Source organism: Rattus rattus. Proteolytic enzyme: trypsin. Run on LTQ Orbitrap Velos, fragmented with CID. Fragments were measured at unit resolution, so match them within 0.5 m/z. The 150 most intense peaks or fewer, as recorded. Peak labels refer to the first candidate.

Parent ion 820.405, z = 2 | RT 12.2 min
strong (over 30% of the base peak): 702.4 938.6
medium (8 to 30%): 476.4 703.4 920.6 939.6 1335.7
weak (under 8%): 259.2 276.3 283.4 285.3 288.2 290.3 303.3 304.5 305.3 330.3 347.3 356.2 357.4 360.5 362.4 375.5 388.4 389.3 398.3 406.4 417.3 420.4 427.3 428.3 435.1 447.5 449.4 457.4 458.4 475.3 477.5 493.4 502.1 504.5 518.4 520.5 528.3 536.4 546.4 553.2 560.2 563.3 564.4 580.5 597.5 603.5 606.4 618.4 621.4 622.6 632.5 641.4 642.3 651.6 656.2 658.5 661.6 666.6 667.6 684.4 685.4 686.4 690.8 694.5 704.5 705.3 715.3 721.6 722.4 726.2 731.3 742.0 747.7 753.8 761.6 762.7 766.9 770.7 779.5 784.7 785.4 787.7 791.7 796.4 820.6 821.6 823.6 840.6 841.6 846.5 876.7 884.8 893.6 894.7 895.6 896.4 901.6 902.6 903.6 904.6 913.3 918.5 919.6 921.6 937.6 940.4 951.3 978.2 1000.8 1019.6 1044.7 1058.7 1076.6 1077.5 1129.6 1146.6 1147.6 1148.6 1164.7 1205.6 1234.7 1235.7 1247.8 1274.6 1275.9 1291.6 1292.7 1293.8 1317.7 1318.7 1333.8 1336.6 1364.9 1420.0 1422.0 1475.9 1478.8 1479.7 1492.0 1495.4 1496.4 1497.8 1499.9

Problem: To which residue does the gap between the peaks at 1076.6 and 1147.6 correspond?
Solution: A residue mass of 71.0, that of alanine (A), matches the observed gap of 71.0.

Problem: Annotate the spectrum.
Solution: [(347.3, "y3 +ATR"), (476.4, "y4 +E"), (702.4, "y6 +PE"), (1076.6, "y10"), (1147.6, "y11 +A"), (1234.7, "y12 +S"), (406.4, "b1 +[iTRAQ8plex]-T"), (493.4, "b2 +S"), (564.4, "b3 +A"), (621.4, "b4 +G"), (722.4, "b5 +T"), (938.6, "b7 +TD"), (1164.7, "b9 +PE"), (684.4, "y6-H2O"), (685.4, "y6-NH3"), (475.3, "b2-H2O"), (920.6, "b7-H2O"), (477.5, "y4 isotope"), (622.6, "b4 isotope"), (686.4, "y6-NH3 isotope"), (703.4, "y6 isotope"), (921.6, "b7-H2O isotope"), (939.6, "b7 isotope"), (1077.5, "y10 isotope"), (1148.6, "y11 isotope"), (1235.7, "y12 isotope")]

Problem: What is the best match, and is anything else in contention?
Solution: [iTRAQ8plex]-TSAGTTDPEEATR, 99%

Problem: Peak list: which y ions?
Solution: y3, y4, y6, y10, y11 and y12.

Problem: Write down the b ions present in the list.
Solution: b1, b2, b3, b4, b5, b7 and b9.